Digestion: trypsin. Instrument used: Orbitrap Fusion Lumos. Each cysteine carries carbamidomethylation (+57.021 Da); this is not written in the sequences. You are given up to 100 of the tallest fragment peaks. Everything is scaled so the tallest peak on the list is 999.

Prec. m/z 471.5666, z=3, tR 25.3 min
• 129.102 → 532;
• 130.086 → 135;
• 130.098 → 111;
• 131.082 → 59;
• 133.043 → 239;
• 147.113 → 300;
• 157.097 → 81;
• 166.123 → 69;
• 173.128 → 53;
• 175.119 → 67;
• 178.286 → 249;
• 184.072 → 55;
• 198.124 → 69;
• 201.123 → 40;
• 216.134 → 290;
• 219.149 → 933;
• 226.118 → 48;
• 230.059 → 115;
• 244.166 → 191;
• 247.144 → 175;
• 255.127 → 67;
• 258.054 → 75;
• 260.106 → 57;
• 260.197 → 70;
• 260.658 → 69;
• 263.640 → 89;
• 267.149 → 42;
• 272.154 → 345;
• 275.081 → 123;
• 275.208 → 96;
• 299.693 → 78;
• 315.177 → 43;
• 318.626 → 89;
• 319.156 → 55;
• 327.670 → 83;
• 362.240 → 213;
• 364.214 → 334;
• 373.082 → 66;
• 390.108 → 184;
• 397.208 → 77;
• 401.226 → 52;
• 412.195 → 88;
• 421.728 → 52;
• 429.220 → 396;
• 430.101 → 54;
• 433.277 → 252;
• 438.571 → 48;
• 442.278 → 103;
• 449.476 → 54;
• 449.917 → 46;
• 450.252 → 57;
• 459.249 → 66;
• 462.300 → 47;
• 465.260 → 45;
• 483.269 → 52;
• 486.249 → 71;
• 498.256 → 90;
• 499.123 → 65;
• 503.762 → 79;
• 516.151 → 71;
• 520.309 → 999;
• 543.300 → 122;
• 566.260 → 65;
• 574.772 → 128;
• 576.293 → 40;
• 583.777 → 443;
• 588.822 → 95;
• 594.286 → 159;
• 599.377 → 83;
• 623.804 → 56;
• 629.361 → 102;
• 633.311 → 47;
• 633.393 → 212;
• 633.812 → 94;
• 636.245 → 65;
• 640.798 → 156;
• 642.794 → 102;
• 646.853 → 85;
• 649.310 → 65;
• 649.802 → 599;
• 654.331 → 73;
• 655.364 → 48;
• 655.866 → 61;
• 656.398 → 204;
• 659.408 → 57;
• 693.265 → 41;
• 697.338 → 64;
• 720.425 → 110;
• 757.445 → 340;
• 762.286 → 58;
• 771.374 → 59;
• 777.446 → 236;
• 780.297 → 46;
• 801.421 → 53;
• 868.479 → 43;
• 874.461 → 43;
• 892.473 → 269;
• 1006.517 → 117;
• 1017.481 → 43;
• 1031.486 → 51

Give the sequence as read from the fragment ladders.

The precursor is at m/z 471.5666, its charge is 3+, and its neutral mass is 1411.678 Da.

The y series goes from the C-terminus, and its starting value is water plus a proton (19.018):
y1 147.113: +128.095 = K
y2 275.208: +128.095 = K
y3 362.240: +87.032 = S
y4 433.277: +71.037 = A
y5 520.309: +87.032 = S
y6 633.393: +113.084 = L/I
y7 720.425: +87.032 = S
y8 777.446: +57.021 = G
y9 892.473: +115.027 = D
y10 1006.517: +114.044 = N
Subtract the last y ion from the whole peptide (MH+): 406.17 = an unassigned stretch

The b-ion series, read from the N-terminus, with a start of 1.007 (one proton):
b2 247.144: +246.137 = a gap, perhaps F + V
b ion 636.245: +389.101 = an unassigned stretch
b ion 693.265: +57.020 = G
b ion 780.297: +87.032 = S

Joining the ladders at b 247.144 and y 1006.517: 160.03 = C(+57.02)

The steps fix [246.137]CNDGSLSASKK, where a mass stands for residues that they leave open. Leu and Ile weigh the same, so both are written L.

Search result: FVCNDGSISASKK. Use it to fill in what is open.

246.137: FV, 246.137 by calculation
Calculated mass 1411.677 Da; observed 1411.678 Da.

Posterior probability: 0.99
Identified fragments: y1-H2O (129.102), y1-NH3 (130.086), imm C(cam) (133.043), y1 (147.113), a2 (219.149), b2 (247.144), y5++ (260.658), y2 (275.208), y3 (362.240), internal CND (390.108), y4 (433.277), y10++ (503.762), y5 (520.309), y11-H2O++ (574.772), y11++ (583.777), y12++ (633.311), y6 (633.393), b5 (636.245), b6 (693.265), y7 (720.425), b7-H2O (762.286), y8 (777.446), b7 (780.297), y9-H2O (874.461), y9 (892.473), y10 (1006.517)